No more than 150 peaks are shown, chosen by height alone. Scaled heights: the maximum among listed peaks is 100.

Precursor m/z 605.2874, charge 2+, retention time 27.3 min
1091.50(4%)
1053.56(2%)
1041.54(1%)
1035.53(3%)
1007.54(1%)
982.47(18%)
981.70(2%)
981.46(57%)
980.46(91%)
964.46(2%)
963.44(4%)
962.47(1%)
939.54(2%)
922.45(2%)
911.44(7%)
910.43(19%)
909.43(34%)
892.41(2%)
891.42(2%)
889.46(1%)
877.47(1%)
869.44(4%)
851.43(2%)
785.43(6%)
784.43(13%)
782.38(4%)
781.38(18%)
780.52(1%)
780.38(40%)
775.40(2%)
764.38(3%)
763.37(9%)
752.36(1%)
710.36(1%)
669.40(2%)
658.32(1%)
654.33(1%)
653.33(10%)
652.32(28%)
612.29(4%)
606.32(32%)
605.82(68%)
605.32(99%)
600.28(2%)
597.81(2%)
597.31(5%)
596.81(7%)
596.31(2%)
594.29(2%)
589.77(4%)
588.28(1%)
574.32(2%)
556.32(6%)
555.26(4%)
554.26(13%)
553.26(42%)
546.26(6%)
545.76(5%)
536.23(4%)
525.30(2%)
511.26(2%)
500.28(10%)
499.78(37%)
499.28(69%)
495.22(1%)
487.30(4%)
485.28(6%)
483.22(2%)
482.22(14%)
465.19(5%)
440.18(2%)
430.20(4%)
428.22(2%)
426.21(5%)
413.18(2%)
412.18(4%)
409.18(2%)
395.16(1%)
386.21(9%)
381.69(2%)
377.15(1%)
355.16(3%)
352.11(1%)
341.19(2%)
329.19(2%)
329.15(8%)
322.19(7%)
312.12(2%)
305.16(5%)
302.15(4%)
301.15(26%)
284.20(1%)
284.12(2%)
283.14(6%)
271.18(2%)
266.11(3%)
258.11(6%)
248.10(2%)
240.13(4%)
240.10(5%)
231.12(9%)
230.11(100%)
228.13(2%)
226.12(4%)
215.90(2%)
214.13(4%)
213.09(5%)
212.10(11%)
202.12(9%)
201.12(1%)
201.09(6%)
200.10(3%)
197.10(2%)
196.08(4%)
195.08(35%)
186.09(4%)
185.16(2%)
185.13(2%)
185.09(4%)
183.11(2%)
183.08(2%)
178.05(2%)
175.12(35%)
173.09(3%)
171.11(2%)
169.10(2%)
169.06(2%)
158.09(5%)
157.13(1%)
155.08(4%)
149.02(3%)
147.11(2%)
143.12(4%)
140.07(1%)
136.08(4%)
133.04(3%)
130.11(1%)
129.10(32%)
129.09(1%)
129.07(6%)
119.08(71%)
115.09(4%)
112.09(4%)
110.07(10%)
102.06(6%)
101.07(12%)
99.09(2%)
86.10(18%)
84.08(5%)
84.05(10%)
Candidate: TQAEQVAC(+57.02)FR
Estimated probability: 0.99
Molecular formula: C50H80N16O17S | Theoretical neutral mass: 1208.5608 Da | Explained intensity: 50% | Bond coverage: 8 of 9 | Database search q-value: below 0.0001 | Source protein: Methyltransferase (Partial match) (FRAAL5043, Q0RFQ8) | Species: Frankia alni | Precursor neutral mass: 1208.560 Da | Stretches of unproven order: T1-Q2
What each peak is: imm(E-H2O) at 84.05; imm(Q) at 101.07; imm(E) at 102.06; imm(R-NH3) at 112.09; imm(C(cam)) at 133.04; int(VA-CO) at 143.12; y1-NH3 at 158.09; int(VA) at 171.11; int(AE-CO) at 173.09; y1 at 175.12; int(AE-H2O) at 183.08; int(QA) at 200.10; int(AE) at 201.09; a2 at 202.12; b2-H2O at 212.10; b2-NH3 at 213.09; int(QV) at 228.13; b2 at 230.11; b2 iso1 at 231.12; int(EQ-H2O) at 240.10; int(EQ) at 258.11; b3-H2O at 283.14; b3-NH3 at 284.12; b3 at 301.15; b3 iso1 at 302.15; y2-NH3 at 305.16; y2 at 322.19; int(QAE) at 329.15; b4-H2O at 412.18; int(AEQV) at 428.22; b4 at 430.20; y3-NH3 at 465.19; y3 at 482.22; y3 iso1 at 483.22; y4-NH3 at 536.23; y9-H2O^2+ at 545.76; y9-H2O^2+ iso1 at 546.26; y4 at 553.26; y4 iso1 at 554.26; y4 iso2 at 555.26; y5 at 652.32; y5 iso1 at 653.33; y5 iso2 at 654.33; y6 at 780.38; y6 iso1 at 781.38; y6 iso2 at 782.38; y7-H2O at 891.42; y7-NH3 at 892.41; y7 at 909.43; y7 iso1 at 910.43; y8-NH3 at 963.44; y8 at 980.46; y8 iso1 at 981.46; y8 iso2 at 982.47; y9-NH3 at 1091.50

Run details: Derived from Frankia alni ACN14a. Sample conditions: strain: ACN14a. enzyme=trypsin. The instrument in this experiment was Q Exactive.